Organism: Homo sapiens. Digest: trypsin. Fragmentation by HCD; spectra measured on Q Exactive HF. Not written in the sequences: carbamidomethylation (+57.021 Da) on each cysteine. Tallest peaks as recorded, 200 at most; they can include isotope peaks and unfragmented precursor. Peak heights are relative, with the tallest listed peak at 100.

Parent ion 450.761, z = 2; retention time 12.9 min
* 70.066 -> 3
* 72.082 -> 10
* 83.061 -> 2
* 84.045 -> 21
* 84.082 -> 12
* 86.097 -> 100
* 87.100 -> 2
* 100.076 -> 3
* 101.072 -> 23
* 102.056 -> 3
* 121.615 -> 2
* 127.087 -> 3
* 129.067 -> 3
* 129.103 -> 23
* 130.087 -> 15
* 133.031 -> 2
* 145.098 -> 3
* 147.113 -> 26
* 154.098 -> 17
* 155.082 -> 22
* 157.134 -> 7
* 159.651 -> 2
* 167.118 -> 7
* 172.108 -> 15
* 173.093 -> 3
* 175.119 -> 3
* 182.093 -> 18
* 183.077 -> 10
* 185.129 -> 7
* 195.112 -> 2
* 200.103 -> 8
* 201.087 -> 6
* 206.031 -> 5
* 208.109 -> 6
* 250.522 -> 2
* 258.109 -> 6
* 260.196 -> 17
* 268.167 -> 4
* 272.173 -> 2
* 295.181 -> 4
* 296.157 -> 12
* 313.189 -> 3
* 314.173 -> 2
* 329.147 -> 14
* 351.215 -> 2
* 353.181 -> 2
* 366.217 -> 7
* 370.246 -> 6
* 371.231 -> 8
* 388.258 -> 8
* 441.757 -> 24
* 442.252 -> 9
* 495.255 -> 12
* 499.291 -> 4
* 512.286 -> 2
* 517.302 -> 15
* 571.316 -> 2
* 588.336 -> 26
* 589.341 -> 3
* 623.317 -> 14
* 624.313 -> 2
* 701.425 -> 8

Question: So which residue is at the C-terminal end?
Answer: K, lysine.

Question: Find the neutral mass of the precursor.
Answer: In daltons, 899.507, from (m/z − 1.00728) × 2.

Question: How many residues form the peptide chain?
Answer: The peptide is 8 residues long.

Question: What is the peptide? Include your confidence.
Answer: QALAEQLK
P(correct): 99%
Also possible: nothing close

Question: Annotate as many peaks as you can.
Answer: 84.05 -> imm(E-H2O) | 84.08 -> imm(K-NH3) | 86.10 -> imm(L/I) | 87.10 -> imm(L/I) isotope | 101.07 -> a1 | 102.06 -> imm(E) | 129.10 -> y1-H2O | 130.09 -> y1-NH3 | 147.11 -> y1 | 157.13 -> int. AL-CO | 172.11 -> a2 | 173.09 -> int. AE-CO | 182.09 -> b2-H2O | 183.08 -> b2-NH3 | 185.13 -> int. AL | 200.10 -> b2 | 201.09 -> int. AE | 258.11 -> int. EQ | 260.20 -> y2 | 295.18 -> b3-H2O | 296.16 -> b3-NH3 | 313.19 -> b3 | 314.17 -> int. LAE | 329.15 -> int. AEQ | 351.22 -> y6^2 | 366.22 -> b4-H2O | 370.25 -> y3-H2O | 371.23 -> y3-NH3 | 388.26 -> y3 | 441.76 -> precursor-H2O^2 | 442.25 -> precursor-NH3^2 | 495.26 -> b5-H2O | 499.29 -> y4-H2O | 517.30 -> y4 | 571.32 -> y5-NH3 | 588.34 -> y5 | 589.34 -> y5 isotope | 623.32 -> b6-H2O | 701.43 -> y6

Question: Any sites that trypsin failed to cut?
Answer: Zero missed sites.